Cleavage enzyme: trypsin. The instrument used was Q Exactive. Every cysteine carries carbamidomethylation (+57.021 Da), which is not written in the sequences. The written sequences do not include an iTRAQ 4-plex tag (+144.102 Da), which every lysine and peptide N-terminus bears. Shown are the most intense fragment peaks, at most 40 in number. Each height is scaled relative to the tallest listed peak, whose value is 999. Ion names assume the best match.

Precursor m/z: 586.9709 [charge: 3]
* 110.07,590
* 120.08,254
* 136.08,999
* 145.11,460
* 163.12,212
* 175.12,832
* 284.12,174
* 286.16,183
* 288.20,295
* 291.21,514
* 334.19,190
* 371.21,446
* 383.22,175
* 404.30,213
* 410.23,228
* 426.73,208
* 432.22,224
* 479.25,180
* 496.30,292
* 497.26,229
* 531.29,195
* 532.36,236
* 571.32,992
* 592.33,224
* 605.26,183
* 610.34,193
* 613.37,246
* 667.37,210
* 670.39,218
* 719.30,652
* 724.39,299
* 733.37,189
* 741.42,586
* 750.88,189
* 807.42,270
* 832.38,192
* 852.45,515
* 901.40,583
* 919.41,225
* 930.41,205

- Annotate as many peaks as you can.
  175.12 is y1; 288.20 is y2; 571.32 is y5; 286.16 is y5^2; 670.39 is y6; 741.42 is y7; 605.26 is b4; 719.30 is b6; 832.38 is b7; 919.41 is b8; 901.40 is b8-H2O; 284.12 is int(PGE); 145.11 is intact tag

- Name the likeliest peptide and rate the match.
  DSEEGGLSVAVPGEIR
Chance of being right: 99%

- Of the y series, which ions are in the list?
  y1, y2, y5, y6 and y7.

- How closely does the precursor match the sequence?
  The m/z calculates to 586.9712, so the error is -0.5 ppm.

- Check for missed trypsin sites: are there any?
  Zero.